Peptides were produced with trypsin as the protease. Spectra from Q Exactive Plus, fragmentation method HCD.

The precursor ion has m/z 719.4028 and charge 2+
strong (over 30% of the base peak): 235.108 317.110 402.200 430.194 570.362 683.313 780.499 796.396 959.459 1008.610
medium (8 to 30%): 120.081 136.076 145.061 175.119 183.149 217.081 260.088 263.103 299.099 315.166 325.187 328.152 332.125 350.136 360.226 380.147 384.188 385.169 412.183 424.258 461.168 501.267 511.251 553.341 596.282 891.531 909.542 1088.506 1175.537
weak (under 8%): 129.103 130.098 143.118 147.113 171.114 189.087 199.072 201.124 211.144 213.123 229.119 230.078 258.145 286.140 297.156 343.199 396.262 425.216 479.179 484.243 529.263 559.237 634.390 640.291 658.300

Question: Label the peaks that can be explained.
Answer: 147.113 = y1, 360.226 = y3, 570.362 = y5, 780.499 = y7, 909.542 = y8, 1008.610 = y9, 145.061 = b2, 260.088 = b3, 317.110 = b4, 430.194 = b5, 529.263 = b6, 658.300 = b7, 129.103 = y1-H2O, 343.199 = y3-NH3, 553.341 = y5-NH3, 891.531 = y8-H2O, 299.099 = b4-H2O, 412.183 = b5-H2O, 511.251 = b6-H2O, 640.291 = b7-H2O, 402.200 = a5, 501.267 = a6, 143.118 = int. GI-CO, 171.114 = int. GI, 183.149 = int. PI-CO, 201.124 = int. VE-CO, 211.144 = int. PI, 229.119 = int. VE, 230.078 = int. GDG, 286.140 = int. DGI, 325.187 = int. PLN, 424.258 = int. PLNV, 634.390 = int. PIPLNV

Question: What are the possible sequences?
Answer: SGDGIVEPIPLNVK
P(correct): 0.99
Could also be: none in contention